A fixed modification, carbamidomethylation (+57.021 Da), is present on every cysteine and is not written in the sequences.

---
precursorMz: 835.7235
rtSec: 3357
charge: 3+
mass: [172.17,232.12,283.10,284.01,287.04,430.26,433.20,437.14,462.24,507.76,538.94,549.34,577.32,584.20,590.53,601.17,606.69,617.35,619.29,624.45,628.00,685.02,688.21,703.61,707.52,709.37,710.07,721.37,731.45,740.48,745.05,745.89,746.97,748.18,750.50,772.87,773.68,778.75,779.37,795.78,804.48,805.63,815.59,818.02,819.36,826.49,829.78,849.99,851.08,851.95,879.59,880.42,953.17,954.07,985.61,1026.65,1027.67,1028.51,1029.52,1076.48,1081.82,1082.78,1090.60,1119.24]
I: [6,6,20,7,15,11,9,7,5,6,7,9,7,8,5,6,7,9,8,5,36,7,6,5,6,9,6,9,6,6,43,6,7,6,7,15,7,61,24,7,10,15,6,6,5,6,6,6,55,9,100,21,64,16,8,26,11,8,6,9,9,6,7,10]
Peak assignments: 232.12 is y2, 628.00 is y12^2, 709.37 is y13^2, 745.05 is y14^2, 851.08 is y16^2, 879.59 is y17^2, 953.17 is y18^2, 1026.65 is y19^2, 1090.60 is y20^2, 1119.24 is y21^2, 778.75 is y22^3, 172.17 is b2, 437.14 is b5-NH3, 584.20 is b6-NH3, 617.35 is b12-H2O^2
Rank 1: GNPGQFFGPDAYPPSAQREGAEGR (0.90)
Monoisotopic mass: 2504.1469 Da | Precursor error: +0.7 ppm | Observed mass: 2504.149 Da

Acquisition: Species listed for the study: Rhizobium sp. Leaf68 and Sphingomonas sp. Leaf257. Enzyme: trypsin. Tandem mass spectra were obtained on Orbitrap Fusion by means of HCD fragmentation. The fragment scans are low resolution (about ±0.5 m/z).